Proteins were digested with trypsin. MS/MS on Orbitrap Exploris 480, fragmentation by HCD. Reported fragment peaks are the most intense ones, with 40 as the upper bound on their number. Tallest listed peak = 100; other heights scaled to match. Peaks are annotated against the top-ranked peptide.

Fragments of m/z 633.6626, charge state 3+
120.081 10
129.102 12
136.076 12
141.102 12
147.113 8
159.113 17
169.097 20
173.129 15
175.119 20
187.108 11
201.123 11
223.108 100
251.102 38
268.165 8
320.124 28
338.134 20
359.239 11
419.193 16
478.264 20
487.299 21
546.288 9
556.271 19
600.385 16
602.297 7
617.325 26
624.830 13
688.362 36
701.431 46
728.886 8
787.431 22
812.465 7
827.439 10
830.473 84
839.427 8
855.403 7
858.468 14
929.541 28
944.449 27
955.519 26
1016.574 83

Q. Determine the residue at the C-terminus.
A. That is arginine (R).

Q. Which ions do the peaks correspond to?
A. {"y1": 175.119, "PAV internal": 268.165, "y9^2": 478.264, "y4": 546.288, "b6": 602.297, "y5": 617.325, "y6": 688.362, "y7": 787.431, "y16^2": 827.439, "b9-H2O": 855.403, "y8": 858.468, "b10": 944.449, "y9": 955.519}

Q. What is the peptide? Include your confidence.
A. GGMLKDPSSAPAVAAELER (near certain)
Probably co-isolated: SYSVETIQALR [z=2] - b2 251.102, b3 338.134, y3 359.239, y4 487.299, y5 600.385, y6 701.431, y7 830.473, y8 929.541, y9 1016.574